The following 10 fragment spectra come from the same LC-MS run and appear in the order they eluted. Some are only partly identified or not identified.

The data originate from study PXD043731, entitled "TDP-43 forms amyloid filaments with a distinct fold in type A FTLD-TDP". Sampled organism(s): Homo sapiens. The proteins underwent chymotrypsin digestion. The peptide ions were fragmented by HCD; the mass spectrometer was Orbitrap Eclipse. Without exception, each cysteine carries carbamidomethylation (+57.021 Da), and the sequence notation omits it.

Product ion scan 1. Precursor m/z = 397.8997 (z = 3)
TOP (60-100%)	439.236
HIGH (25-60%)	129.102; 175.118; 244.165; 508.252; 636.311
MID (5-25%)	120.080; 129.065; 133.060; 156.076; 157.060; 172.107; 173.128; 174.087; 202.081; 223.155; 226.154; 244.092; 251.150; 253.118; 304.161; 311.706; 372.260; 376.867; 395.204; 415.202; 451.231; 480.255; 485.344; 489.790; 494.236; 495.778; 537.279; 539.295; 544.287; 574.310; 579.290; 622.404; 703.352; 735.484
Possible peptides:
#1 GGVDQIHIKPK, probability 90%
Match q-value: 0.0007
Protein: RNA 2'-O-methyltransferase FBLL1 (FBLL1, A6NHQ2)
Protein's organism: Homo sapiens
Observed mass: 1190.677 Da
Peak identities:
| m/z | ion |
|---|---|
| 244.17 | y2 +PK |
| 372.26 | y3 +K |
| 485.34 | y4 +I |
| 622.40 | y5 +H |
| 311.71 | y5^2 |
| 735.48 | y6 +I |
| 489.79 | y8^2 +DQ |
| 129.10 | y1-18 |
| 226.15 | y2-18 |

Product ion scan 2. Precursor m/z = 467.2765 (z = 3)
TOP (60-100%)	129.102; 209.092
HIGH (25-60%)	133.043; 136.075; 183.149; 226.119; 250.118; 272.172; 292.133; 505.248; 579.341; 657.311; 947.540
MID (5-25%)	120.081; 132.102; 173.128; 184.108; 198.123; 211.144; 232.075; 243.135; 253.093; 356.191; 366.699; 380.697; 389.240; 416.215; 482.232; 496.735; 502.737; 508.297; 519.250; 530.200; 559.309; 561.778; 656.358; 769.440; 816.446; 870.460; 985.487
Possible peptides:
#1 NKPITSEKIKEL, probability 90%
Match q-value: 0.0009
Protein: ATP-dependent 6-phosphofructokinase, platelet type (PFKP, Q01813)
Protein's organism: Homo sapiens
Observed mass: 1398.808 Da
Peak identities:
| m/z | ion |
|---|---|
| 132.10 | y1 +L |
| 389.24 | y3 +KE |
| 947.54 | y8 |
| 579.34 | y10^2 +PI |
| 243.14 | y2-18 |
| 226.12 | b2-17 |

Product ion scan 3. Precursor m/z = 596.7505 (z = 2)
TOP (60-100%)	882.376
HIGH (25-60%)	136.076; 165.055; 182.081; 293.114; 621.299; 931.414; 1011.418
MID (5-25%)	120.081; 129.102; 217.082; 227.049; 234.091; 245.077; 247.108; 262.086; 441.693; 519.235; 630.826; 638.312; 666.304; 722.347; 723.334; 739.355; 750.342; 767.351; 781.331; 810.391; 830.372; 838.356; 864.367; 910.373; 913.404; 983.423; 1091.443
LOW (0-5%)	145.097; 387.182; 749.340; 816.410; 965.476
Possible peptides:
#1 TCTRFTDEY, probability 99%
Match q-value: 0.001
Observed mass: 1191.486 Da
Peak identities:
| m/z | ion |
|---|---|
| 182.08 | y1 +Y |
| 830.37 | y6 |
| 931.41 | y7 +T |
| 1091.44 | y8 +C |
| 262.09 | b2 +TC |
| 519.24 | b4 +TR |
| 666.30 | b5 +F |
| 767.35 | b6 +T |
| 882.38 | b7 +D |
| 441.69 | b7^2 |
| 1011.42 | b8 +E |
| 293.11 | y2-18 |
| 913.40 | y7-18 |
| 749.34 | b6-18 |
| 864.37 | b7-18 |
| 234.09 | a2 |
| 638.31 | a5 |
| 739.36 | a6 |
| 983.42 | a8 |
| 217.08 | TD internal |
| 245.08 | DE internal |
| 120.08 | immonium F |
| 136.08 | immonium Y |

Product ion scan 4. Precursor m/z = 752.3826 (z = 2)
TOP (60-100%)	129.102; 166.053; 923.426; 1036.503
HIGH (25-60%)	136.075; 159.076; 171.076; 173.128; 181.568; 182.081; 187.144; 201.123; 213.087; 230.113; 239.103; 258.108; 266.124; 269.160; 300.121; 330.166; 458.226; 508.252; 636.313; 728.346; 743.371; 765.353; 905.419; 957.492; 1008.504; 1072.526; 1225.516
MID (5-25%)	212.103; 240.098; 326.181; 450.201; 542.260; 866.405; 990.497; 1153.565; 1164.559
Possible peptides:
#1 TGAANVAKGAMQTGLN, probability 30%
Observed mass: 1502.751 Da
Peak identities:
| m/z | ion |
|---|---|
| 990.50 | y10 |
| 159.08 | b2 +TG |
| 230.11 | b3 +A |
| 1072.53 | y11-17 |
| 212.10 | b3-18 |
| 542.26 | b12-17^2 |
| 743.37 | precursor-18^2 |

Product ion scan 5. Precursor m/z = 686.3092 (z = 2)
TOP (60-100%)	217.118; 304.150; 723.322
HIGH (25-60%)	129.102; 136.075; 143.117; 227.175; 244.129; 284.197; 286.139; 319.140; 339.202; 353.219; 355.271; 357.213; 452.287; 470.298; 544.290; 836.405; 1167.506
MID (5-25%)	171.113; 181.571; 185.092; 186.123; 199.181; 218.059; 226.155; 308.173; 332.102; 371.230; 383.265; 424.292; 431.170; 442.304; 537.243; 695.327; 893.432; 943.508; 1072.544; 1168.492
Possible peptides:
#1 AVHDNWIGCNVS, probability 99%
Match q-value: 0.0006
Protein: Carnitine O-palmitoyltransferase 2, mitochondrial (CPT2, P23786)
Protein's organism: Homo sapiens
Observed mass: 1370.604 Da
Peak identities:
| m/z | ion |
|---|---|
| 171.11 | b2 +AV |
| 308.17 | b3 +H |
| 537.24 | b5 +DN |
| 723.32 | b6 +W |
| 836.41 | b7 +I |
| 893.43 | b8 +G |
| 1167.51 | b10 +CN |
| 143.12 | a2 |
| 695.33 | a6 |
| 332.10 | GCN internal |
| 431.17 | GCNV internal |

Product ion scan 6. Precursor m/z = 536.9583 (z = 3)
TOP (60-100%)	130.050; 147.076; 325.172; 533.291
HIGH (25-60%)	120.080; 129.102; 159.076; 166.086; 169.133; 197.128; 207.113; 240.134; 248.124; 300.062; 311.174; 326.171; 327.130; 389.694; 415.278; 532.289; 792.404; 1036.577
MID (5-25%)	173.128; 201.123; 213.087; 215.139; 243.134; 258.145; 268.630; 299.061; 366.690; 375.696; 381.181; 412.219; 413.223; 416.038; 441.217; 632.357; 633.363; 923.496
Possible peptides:
#1 TGSADIKHLLPVETQ, probability 90%
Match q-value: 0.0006
Protein: Cytoplasmic dynein 1 heavy chain 1 (DYNC1H1, Q14204)
Protein's organism: Homo sapiens
Observed mass: 1607.853 Da
Peak identities:
| m/z | ion |
|---|---|
| 147.08 | y1 +Q |
| 248.12 | y2 +T |
| 159.08 | b2 +TG |
| 923.50 | b9 |
| 1036.58 | b10 +L |
| 130.05 | y1-17 |
| 792.40 | b8-18 |
| 326.17 | PVE internal |

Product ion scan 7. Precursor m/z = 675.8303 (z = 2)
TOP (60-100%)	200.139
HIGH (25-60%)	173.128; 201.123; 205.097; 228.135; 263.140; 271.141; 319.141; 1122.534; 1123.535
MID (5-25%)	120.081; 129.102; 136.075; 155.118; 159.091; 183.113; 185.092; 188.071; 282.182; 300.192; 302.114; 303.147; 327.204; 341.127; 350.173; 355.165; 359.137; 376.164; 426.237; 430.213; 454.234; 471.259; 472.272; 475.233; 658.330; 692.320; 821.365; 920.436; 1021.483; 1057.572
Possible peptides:
#1 NITTVENFQHF as its M+1 isotope, probability 99%
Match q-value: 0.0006
Protein: Ubiquitin-like modifier-activating enzyme 5 (UBA5, Q9GZZ9)
Protein's organism: Homo sapiens
Observed mass: 1349.646 Da (M+1 peak)
Peak identities:
| m/z | ion |
|---|---|
| 303.15 | y2 +HF |
| 692.32 | y5 +NFQ |
| 821.37 | y6 +E |
| 920.44 | y7 +V |
| 1021.48 | y8 +T |
| 1122.53 | y9 +T |
| 228.14 | b2 +NI |
| 200.14 | a2 |
| 120.08 | immonium F |
| 1123.54 | y9 13C |

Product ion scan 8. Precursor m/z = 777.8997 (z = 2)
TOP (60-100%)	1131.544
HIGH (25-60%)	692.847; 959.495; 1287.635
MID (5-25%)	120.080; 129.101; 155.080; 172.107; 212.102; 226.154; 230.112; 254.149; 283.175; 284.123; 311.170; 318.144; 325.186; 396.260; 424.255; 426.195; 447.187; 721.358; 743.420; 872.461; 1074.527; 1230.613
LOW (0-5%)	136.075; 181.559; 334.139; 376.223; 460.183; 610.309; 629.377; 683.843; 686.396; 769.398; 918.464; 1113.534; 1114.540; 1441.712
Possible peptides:
#1 LGPGVGDSEGGPRPLF, probability 99%
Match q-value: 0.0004
Protein: Protein kinase C gamma type (PRKCG, P05129)
Protein's organism: Homo sapiens
Observed mass: 1553.785 Da
Peak identities:
| m/z | ion |
|---|---|
| 376.22 | y3 +PLF |
| 629.38 | y5 +PR |
| 686.40 | y6 +G |
| 743.42 | y7 +G |
| 872.46 | y8 +E |
| 959.50 | y9 +S |
| 1074.53 | y10 +D |
| 1131.54 | y11 +G |
| 1230.61 | y12 +V |
| 1287.64 | y13 +G |
| 692.85 | y14^2 +P |
| 1441.71 | y15 +G |
| 721.36 | y15^2 |
| 325.19 | b4 |
| 424.26 | b5 +V |
| 1113.53 | y11-18 |
| 683.84 | y14-18^2 |
| 396.26 | a5 |
| 155.08 | GP internal |
| 212.10 | GPG internal |
| 254.15 | PGV internal |
| 311.17 | GPGV internal |
| 120.08 | immonium F |
| 1114.54 | y11-18 13C |

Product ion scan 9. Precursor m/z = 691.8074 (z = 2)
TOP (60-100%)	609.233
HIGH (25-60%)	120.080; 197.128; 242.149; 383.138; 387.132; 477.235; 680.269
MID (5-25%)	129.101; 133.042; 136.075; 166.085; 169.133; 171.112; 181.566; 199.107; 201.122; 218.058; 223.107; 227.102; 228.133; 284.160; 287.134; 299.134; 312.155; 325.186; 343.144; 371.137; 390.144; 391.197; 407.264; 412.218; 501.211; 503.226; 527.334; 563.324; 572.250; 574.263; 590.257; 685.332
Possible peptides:
#1 SLCSAALAPECGF, probability 99%
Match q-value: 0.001
Protein: Diacylglycerol kinase theta (DGKQ, P52824)
Protein's organism: Homo sapiens
Observed mass: 1381.600 Da
Peak identities:
| m/z | ion |
|---|---|
| 166.09 | y1 +F |
| 223.11 | y2 +G |
| 383.14 | y3 +C |
| 609.23 | y5 +PE |
| 680.27 | y6 +A |
| 201.12 | b2 +SL |
| 590.26 | b6 |
| 343.14 | b3-18 |
| 501.21 | b5-18 |
| 572.25 | b6-18 |
| 685.33 | b7-18 |
| 199.11 | PE-28 internal |
| 218.06 | CG internal |
| 227.10 | PE internal |
| 387.13 | PEC internal |
| 390.14 | CSAA internal |
| 120.08 | immonium F |
| 133.04 | immonium C(cam) |

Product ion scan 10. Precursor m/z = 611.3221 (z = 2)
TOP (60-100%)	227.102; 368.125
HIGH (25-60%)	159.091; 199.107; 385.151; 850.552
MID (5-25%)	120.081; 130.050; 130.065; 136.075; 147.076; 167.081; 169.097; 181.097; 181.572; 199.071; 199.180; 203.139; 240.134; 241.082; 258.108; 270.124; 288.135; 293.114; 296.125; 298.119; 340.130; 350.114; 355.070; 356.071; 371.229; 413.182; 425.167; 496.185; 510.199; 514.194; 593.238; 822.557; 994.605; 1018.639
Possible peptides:
#1 GYIGIDTIIEQ, probability 35%
Observed mass: 1220.630 Da
Peak identities:
| m/z | ion |
|---|---|
| 147.08 | y1 +Q |
| 130.05 | y1-17 |
| 258.11 | y2-18 |
| 136.08 | immonium Y |